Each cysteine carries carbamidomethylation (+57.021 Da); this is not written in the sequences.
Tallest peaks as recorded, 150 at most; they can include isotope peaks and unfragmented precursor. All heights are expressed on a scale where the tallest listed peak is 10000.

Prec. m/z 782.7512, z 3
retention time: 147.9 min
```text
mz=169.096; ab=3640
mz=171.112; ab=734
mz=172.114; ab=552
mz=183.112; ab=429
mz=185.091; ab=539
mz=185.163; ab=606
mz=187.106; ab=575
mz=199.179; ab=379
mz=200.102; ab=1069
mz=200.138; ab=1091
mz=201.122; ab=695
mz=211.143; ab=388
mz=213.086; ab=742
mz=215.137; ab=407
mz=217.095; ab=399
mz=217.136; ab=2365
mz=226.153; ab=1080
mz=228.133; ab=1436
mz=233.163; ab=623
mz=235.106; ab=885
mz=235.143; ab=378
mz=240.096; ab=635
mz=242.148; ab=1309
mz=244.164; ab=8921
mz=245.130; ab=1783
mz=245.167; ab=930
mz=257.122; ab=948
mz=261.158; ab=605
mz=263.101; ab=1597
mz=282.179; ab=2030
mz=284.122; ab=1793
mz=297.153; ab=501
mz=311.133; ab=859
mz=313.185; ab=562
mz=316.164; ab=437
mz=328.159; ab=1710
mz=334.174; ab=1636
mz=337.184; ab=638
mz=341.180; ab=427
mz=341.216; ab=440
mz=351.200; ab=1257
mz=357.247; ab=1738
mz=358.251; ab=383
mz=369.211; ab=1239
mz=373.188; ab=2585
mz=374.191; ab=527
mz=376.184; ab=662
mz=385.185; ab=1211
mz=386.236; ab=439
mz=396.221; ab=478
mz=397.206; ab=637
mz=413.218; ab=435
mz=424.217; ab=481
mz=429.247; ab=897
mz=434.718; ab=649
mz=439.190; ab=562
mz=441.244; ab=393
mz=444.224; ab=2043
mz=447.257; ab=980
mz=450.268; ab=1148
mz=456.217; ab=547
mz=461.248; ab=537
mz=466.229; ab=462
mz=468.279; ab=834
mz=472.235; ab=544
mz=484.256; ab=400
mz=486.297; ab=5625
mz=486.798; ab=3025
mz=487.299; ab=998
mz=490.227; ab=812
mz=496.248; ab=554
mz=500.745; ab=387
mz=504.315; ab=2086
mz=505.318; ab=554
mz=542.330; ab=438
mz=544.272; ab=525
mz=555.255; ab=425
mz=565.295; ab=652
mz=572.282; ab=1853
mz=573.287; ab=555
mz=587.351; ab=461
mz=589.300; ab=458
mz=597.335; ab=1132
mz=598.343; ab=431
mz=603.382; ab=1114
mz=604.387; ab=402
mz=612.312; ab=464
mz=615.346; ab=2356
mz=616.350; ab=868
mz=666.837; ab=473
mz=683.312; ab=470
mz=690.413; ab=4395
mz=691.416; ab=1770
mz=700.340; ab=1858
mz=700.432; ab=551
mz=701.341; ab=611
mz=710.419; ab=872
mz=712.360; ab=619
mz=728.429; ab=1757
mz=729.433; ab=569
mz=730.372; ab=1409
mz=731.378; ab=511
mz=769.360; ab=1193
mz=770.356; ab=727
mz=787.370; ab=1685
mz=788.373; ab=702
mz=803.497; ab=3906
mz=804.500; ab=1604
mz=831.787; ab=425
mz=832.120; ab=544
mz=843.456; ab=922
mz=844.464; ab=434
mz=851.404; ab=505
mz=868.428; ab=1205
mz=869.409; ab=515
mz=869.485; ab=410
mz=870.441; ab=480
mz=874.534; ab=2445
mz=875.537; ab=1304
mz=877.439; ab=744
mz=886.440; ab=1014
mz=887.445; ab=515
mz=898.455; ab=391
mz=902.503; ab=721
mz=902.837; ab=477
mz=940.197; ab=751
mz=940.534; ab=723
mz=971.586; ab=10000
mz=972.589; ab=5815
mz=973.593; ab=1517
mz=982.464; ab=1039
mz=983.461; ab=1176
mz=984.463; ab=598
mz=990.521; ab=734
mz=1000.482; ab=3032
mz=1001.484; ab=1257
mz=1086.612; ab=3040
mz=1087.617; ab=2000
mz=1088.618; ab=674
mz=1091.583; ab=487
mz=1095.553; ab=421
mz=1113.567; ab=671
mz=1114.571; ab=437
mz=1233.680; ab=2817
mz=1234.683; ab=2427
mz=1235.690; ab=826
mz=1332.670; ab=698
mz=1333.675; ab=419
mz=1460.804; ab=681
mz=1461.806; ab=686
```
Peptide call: MLQAQQSVGGIFDPALSVFLPK - 90%
Elemental formula: C108H172N26O30S | Theoretical neutral mass: 2345.2453 Da | Error: -5.8 ppm | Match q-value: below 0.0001 | Species: Sparus aurata | Measured neutral mass: 2345.232 Da | Residues whose order the peaks leave open: M1-L2, P21-K22
Fragment ions:
ion	m/z
internal-PA	169.096
internal-GI	171.112
internal-LS-18	183.112
internal-DP-28	185.091
internal-SV	187.106
internal-QA	200.102
internal-LS	201.122
internal-LP	211.143
internal-DP	213.086
a2	217.136
y2-18	226.153
internal-GGI	228.133
internal-IF-28	233.163
internal-FD-28	235.106
internal-LQ	242.148
y2	244.164
b2	245.130
y2 M+1	245.167
internal-QQ	257.122
internal-IF	261.158
internal-FD	263.101
internal-PAL	282.179
internal-DPA	284.122
internal-LQA	313.185
internal-SVF-18	316.164
internal-QAQ	328.159
internal-SVF	334.174
y3	357.247
y3 M+1	358.251
internal-PALS	369.211
b3	373.188
b3 M+1	374.191
internal-IFD	376.184
internal-DPAL	397.206
internal-LQAQ	441.244
b4	444.224
internal-LSVF	447.257
internal-QAQQ	456.217
internal-PALSV	468.279
y9^2	486.297
y9^2 M+1	486.798
y9^2 M+2	487.299
y4	504.315
y4 M+1	505.318
b5-17	555.255
b5	572.282
b5 M+1	573.287
y5	603.382
y5 M+1	604.387
internal-PALSVF	615.346
internal-PALSVF M+1	616.350
b6-17	683.312
y6	690.413
y6 M+1	691.416
b6	700.340
b6 M+1	701.341
b7-18	769.360
b7	787.370
b7 M+1	788.373
y7	803.497
y7 M+1	804.500
b8-18	868.428
b8-17	869.409
y8	874.534
y8 M+1	875.537
b8	886.440
b8 M+1	887.445
y9	971.586
y9 M+1	972.589
y9 M+2	973.593
b10-18	982.464
b10-17	983.461
b10-17 M+1	984.463
b10	1000.482
b10 M+1	1001.484
y10	1086.612
y10 M+1	1087.617
y10 M+2	1088.618
b11-18	1095.553
b11	1113.567
b11 M+1	1114.571
y11	1233.680
y11 M+1	1234.683
y11 M+2	1235.690
y14	1460.804
y14 M+1	1461.806

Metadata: The biological source of the sample is Sparus aurata. Conditions of this sample: material: skin mucus; treatment: hypoxia. The digest was prepared with trypsin. Mass spectrometer: Q Exactive.